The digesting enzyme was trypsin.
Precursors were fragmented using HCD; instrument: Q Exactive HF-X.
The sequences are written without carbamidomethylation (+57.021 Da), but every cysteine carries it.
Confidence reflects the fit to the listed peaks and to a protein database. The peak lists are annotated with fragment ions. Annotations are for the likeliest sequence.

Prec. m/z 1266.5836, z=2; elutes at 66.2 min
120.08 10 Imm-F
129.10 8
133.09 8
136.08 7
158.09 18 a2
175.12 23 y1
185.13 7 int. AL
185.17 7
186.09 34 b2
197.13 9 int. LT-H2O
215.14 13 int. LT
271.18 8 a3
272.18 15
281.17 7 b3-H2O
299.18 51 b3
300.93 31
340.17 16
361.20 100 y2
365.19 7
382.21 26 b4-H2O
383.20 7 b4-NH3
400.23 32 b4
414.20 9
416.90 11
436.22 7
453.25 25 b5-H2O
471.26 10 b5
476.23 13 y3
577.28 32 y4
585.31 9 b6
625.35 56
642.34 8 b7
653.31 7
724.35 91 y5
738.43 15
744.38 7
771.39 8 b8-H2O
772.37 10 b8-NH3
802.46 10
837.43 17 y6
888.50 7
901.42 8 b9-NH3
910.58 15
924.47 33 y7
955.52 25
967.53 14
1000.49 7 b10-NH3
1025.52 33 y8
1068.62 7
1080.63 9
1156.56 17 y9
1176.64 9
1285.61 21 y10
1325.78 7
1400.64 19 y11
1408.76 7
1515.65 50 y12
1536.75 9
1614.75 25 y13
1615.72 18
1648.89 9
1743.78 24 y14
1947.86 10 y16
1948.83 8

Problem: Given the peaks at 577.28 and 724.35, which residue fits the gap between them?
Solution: The gap comes to 147.07. The residue that fits is phenylalanine (F), residue mass 147.07.

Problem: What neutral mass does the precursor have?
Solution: 2531.153 Da [(m/z − 1.00728) × 2].

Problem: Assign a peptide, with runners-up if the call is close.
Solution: NALTANGFEVDDEMTSIFTDWR
Confidence in the match: 99%

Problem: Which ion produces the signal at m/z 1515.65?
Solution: The ion y12 accounts for m/z 1515.65: the last 12 residues (DDEMTSIFTDWR), charge 1+.

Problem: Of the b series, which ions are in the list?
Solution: b2, b3, b4, b5, b6 and b7.